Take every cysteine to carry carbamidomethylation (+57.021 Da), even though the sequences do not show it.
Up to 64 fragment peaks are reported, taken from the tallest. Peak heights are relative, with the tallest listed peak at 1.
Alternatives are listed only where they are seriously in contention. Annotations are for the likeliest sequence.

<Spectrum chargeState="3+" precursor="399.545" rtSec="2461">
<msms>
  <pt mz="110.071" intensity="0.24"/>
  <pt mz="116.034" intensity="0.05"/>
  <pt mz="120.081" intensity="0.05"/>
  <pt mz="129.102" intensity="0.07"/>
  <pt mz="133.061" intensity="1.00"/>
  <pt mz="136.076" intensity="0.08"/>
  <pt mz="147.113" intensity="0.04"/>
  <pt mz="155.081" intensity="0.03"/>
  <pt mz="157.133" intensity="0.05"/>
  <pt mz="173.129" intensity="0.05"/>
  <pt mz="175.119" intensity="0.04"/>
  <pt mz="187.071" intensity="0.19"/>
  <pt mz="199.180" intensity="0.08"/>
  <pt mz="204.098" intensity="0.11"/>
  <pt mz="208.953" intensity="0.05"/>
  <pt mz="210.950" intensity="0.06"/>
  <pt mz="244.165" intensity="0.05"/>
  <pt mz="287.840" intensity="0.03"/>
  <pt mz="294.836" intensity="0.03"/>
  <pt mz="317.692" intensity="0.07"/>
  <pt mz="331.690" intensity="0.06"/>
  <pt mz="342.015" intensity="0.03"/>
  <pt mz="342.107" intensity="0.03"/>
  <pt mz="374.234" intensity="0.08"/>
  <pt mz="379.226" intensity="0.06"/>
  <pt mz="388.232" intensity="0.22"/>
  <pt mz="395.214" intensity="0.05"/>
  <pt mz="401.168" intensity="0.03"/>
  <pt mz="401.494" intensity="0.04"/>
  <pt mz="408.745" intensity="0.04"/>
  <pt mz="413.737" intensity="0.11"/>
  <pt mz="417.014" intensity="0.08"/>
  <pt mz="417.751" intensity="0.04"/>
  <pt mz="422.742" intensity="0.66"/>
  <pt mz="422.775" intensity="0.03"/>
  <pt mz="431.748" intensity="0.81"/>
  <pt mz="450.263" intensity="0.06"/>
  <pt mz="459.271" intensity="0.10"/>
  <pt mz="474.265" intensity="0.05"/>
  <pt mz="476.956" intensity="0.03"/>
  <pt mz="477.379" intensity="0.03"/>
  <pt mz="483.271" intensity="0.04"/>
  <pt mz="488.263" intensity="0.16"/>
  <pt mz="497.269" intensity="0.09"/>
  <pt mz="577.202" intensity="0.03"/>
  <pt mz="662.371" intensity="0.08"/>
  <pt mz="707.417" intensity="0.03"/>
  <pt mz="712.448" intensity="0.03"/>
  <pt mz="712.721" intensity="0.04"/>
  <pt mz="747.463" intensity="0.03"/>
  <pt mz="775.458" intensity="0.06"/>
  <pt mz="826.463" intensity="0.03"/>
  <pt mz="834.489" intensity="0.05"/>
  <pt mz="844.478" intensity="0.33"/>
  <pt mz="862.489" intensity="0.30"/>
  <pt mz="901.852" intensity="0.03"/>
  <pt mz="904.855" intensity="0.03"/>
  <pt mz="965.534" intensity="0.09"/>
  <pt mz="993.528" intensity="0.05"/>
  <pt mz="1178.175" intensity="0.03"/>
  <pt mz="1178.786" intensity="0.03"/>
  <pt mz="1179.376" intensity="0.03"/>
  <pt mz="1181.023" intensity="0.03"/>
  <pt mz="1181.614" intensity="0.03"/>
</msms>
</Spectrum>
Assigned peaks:
ion	m/z
imm H	110.07
y1-NH3	116.03
y1	133.06
internal PG	155.08
y2-NH3	187.07
y2	204.10
b6^2	331.69
b7-H2O^2	379.23
b7^2	388.23
b3	395.21
b8-H2O^2	422.74
b8^2	431.75
b9-H2O^2	488.26
b9^2	497.27
b6	662.37
a7	747.46
b7	775.46
a8	834.49
b8-H2O	844.48
b8	862.49
a9	965.53
b9	993.53
Assignment: HTRPGLLSMAN
P(correct): 0.99
Bond coverage: 6 of 10; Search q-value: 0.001; Protein: Peptidyl-prolyl cis-trans isomerase (A0A0F7SEU3); Residues: 90-100; Species: Phaffia rhodozyma; Observed mass: 1195.613 Da; Residues the ladder does not order: H1-R3, P4-L6

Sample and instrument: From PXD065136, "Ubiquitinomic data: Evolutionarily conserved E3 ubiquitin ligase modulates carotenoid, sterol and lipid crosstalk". The material is from Phaffia rhodozyma. Digestion: trypsin. These are HCD spectra acquired on Q Exactive HF-X.